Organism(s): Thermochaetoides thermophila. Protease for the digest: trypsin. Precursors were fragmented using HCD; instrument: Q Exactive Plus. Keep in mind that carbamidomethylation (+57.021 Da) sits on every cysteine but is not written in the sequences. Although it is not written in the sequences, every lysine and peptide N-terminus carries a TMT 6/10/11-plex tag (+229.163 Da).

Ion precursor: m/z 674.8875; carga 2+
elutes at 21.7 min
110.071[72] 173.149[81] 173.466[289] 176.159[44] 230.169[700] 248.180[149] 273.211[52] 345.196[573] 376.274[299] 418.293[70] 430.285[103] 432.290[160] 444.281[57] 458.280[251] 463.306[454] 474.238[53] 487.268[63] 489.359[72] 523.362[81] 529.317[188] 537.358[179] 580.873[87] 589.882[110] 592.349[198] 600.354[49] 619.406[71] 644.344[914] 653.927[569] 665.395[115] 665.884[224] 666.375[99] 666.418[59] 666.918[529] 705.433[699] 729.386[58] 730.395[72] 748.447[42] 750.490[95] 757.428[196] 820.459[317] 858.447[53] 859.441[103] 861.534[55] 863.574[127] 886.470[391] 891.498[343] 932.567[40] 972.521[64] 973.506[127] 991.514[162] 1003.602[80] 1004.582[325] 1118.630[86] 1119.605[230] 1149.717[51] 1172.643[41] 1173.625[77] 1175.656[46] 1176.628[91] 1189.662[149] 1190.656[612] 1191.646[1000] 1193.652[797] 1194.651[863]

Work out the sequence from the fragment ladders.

Precursor m/z = 674.8875, charge = 2+, neutral mass = 1347.760 Da.

y ions: C-terminus first, starting mass water plus a proton (19.018):
y1 376.274: +357.256 = K(+229.16)
y2 463.306: +87.032 = S
y3 592.349: +129.043 = E
y4 705.433: +113.084 = L/I
y5 820.459: +115.026 = D
y6 891.498: +71.039 = A
y7 1004.582: +113.084 = L/I
Going from the last y ion to the whole peptide (MH+): 344.19 = D with the terminal +229.16

We read the b series from the N-terminus, starting from a proton (1.007):
b1 345.196: +344.189 = D with the terminal +229.16
b2 458.280: +113.084 = L/I
b3 529.317: +71.037 = A
b4 644.344: +115.027 = D
b5 757.428: +113.084 = L/I
b6 886.470: +129.042 = E
b7 973.506: +87.036 = S
Step from the last b ion to MH+ less water: 357.25 = K(+229.16)

Assigned peptide DLADLESK, theoretical mass 1347.765 Da. Telling L from I takes more than these masses.

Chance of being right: 99%
Peak annotations:
230.169	whole tag
345.196	b1+
376.274	y1+
430.285	a2+
458.280	b2+
463.306	y2+
529.317	b3+
592.349	y3+
644.344	b4+
665.884	precursor-H2O++
666.375	precursor-NH3++
705.433	y4+
757.428	b5+
820.459	y5+
886.470	b6+
891.498	y6+
973.506	b7+
1004.582	y7+